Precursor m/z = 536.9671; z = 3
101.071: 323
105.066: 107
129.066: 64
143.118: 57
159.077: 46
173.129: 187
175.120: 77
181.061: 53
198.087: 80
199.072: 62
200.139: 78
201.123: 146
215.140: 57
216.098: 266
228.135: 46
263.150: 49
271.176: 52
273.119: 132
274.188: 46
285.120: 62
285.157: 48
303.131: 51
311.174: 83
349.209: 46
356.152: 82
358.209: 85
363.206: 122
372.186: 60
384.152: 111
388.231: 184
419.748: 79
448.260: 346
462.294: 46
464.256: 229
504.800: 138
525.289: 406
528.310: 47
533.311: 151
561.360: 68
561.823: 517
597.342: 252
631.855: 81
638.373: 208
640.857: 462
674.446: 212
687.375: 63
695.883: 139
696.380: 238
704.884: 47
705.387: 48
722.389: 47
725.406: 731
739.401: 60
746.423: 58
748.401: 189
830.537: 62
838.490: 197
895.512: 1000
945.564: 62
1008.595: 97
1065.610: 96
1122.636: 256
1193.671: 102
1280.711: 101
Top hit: ISQSAGGIGLSIHNVR
Estimated confidence: 0.99
Other contenders: none in contention
PTMs: none; Chemical formula: C68H117N23O22; Calculated monoisotopic mass: 1607.8744 Da; Precursor error: +3.2 ppm; Intensity explained: 80%; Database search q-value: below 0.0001; Protein match: Ribonucleoside-diphosphate reductase (Celly_1670, F0RAT8); Position in protein: 240-255; Taxon: Cellulophaga lytica; Stretches of unproven order: none
Marked peaks: imm. Q at 101.071, internal-AG at 129.066, internal-SA at 159.077, a(2) at 173.129, y(1) at 175.120, internal-SQ-H2O at 198.087, b(2) at 201.123, internal-SQ at 216.098, internal-GGI at 228.135, y(4)(2+) at 263.150, internal-SAGG at 273.119, y(2) at 274.188, internal-SQS-H2O at 285.120, internal-GGIG at 285.157, internal-SQS at 303.131, b(3)-H2O at 311.174, y(6)(2+) at 363.206, y(3) at 388.231, y(7)(2+) at 419.748, y(8)(2+) at 448.260, y(9)(2+) at 504.800, y(4) at 525.289, y(10)(2+) at 533.311, y(11)(2+) at 561.823, y(12)(2+) at 597.342, y(13)-H2O(2+) at 631.855, y(5) at 638.373, y(13)(2+) at 640.857, y(14)-H2O(2+) at 695.883, y(14)(2+) at 704.884, y(14)(2+) M+1 at 705.387, y(6) at 725.406, y(15)-H2O(2+) at 739.401, y(15)(2+) at 748.401, y(7) at 838.490, y(8) at 895.512, y(9) at 1008.595, y(10) at 1065.610, y(11) at 1122.636, y(12) at 1193.671, y(13) at 1280.711

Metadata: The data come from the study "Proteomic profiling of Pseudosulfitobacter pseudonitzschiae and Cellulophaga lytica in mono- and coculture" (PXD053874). The study's record names Cellulophaga lytica and Pseudosulfitobacter pseudonitzschiae. Conditions of this sample: material: cells from agar colonies; medium: RMAR agar (1.2% agar). The proteins were cleaved with trypsin. For these measurements the instrument was Orbitrap Exploris 480 and fragmentation was done by HCD.